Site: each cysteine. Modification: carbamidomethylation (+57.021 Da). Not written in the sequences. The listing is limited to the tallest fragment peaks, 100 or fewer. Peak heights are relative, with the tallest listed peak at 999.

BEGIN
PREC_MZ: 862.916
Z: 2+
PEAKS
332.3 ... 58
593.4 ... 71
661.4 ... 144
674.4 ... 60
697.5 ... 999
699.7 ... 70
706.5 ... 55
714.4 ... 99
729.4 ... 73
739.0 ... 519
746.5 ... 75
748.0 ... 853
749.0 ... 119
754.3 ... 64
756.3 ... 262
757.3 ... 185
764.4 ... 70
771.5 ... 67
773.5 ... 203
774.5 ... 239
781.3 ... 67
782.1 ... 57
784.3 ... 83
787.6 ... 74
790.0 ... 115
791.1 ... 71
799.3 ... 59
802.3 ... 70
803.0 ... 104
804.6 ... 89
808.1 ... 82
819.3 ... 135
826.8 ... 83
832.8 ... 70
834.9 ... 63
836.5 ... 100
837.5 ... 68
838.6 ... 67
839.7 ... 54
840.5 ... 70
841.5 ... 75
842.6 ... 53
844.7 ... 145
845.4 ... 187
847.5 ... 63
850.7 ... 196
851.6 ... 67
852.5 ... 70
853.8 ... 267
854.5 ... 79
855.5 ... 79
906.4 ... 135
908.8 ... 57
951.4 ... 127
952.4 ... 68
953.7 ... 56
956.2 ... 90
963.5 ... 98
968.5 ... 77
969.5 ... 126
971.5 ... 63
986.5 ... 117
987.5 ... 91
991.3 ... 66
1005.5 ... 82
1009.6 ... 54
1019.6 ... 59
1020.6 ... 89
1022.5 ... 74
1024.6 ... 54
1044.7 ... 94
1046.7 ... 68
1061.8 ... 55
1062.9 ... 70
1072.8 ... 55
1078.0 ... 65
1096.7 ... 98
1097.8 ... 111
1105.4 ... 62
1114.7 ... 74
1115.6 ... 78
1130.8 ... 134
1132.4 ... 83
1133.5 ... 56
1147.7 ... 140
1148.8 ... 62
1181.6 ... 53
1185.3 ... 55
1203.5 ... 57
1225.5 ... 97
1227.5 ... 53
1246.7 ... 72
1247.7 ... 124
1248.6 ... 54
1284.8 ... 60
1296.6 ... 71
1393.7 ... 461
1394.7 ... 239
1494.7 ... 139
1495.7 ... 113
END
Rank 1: VMTPAEQLVYAMDEK - 0.99
PTMs: none; Calculated monoisotopic mass: 1723.8161 Da; Backbone bonds with an ion: 8 of 14; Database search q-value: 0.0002; Residues the ladder does not order: V1-M2, L8-V9, A11-K15
Annotated peaks:
332.3: b3
593.4: y5
697.5: y12^2
739.0: y13-H2O^2
748.0: y13^2
756.3: y6
804.6: y14-H2O^2
852.5: b8-H2O
853.8: parent-H2O^2
968.5: y8
969.5: b9
1096.7: y9
1114.7: b10-H2O
1115.6: b10-NH3
1225.5: y10
1296.6: y11
1393.7: y12
1394.7: y12+i
1494.7: y13
1495.7: y13+i

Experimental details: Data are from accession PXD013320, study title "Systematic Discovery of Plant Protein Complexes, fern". The material is from Ceratopteris richardii. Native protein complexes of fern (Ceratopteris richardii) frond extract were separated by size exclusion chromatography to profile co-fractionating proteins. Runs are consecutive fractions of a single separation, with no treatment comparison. Conditions of this sample: run type: fraction series; material: frond extract; extract: native extract, size exclusion chromatography. The proteins underwent trypsin digestion. These spectra were measured on Orbitrap Fusion. Low-resolution MS/MS; allow 0.5 m/z on fragment masses.